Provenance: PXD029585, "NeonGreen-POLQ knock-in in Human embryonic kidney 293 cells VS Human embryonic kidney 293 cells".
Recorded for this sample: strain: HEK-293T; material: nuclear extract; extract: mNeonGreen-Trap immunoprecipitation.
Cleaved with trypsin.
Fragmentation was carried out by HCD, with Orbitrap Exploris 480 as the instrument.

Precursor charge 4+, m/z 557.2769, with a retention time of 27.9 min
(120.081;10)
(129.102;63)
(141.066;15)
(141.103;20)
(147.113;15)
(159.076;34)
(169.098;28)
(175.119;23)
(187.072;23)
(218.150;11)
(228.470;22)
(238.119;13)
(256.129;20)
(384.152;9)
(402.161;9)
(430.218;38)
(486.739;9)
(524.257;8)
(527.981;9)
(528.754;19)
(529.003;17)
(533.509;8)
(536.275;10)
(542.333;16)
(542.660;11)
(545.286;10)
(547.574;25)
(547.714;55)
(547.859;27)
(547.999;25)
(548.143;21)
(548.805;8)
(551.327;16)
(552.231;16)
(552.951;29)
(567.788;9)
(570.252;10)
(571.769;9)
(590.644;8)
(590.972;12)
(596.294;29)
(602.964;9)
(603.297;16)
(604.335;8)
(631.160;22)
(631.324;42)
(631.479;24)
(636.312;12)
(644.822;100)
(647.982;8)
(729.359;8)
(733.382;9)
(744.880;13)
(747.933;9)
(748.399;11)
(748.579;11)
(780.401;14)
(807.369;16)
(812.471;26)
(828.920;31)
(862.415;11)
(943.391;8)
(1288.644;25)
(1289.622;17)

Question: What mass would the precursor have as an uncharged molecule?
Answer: M = (m/z − 1.00728) × 4 = 2225.078 Da.

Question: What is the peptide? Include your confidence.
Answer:
1. GEGGTPAPASLPGGSKEEEEKAK - 0.99

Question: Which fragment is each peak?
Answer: 129.102: y1-H2O | 147.113: y1 | 159.076: a2 | 187.072: b2 | 218.150: y2 | 238.119: int. GTP-H2O | 256.129: int. GTP | 384.152: b5-H2O | 402.161: b5 | 430.218: y12³⁺ | 552.951: y16³⁺ | 567.788: y10²⁺ | 570.252: b7 | 596.294: y11²⁺ | 604.335: y5 | 636.312: y12-NH3²⁺ | 644.822: y12²⁺ | 733.382: y6 | 744.880: y14²⁺ | 780.401: y15²⁺ | 807.369: b10-H2O | 828.920: y16²⁺ | 862.415: y7 | 1288.644: y12

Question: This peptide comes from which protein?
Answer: Zinc finger protein 385A (ZNF385A, Q96PM9), residues 176 to 198.

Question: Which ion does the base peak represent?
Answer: The peak at m/z 644.822 is assigned to y12²⁺, which represents the last 12 residues (PGGSKEEEEKAK), charge 2+.

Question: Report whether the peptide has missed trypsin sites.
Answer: The number of missed sites is 2: after K16 and K21.

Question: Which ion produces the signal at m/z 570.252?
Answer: The peak at m/z 570.252 comes from b7, that is, the first 7 residues (GEGGTPA), charge 1+.